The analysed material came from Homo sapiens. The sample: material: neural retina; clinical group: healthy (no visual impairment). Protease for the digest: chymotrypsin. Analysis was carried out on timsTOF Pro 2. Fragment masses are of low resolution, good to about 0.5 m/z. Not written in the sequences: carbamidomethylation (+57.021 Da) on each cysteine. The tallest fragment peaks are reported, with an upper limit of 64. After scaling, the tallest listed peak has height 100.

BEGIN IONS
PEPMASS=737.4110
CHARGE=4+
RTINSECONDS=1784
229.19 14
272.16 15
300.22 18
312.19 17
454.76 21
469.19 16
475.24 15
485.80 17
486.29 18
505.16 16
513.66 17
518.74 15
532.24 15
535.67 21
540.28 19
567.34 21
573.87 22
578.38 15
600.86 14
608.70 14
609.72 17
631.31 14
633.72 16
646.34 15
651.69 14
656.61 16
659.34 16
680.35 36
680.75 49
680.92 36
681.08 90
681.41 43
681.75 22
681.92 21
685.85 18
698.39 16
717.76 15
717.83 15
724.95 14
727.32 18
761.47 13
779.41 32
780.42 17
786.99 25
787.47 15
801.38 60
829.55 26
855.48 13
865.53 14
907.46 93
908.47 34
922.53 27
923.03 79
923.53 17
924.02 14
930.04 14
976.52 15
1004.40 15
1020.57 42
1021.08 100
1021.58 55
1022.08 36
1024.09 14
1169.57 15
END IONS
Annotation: 573.87 y10 2+, 786.99 y14 2+, 923.03 y17 2+ +DGV, 1021.08 y19 2+ +PV, 229.19 b2 +ID, 680.35 b6, 779.41 b7 +V, 907.46 b8 +Q, 1004.40 b9 +P, 761.47 b7-H2O, 680.75 y19 3+ or y12 2+, 780.42 b7 iso1, 908.47 b8 iso1
Suggested sequence: IDHVSQVQPVDGVVLVDPDLVKGKKVY (high, 90%)
Bond coverage: 8 of 26 | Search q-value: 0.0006 | Neutral mass: 2945.615 Da | Residues whose order the peaks leave open: I1-D2, H3-Q6, D11-V13, V14-D17, P18-Y27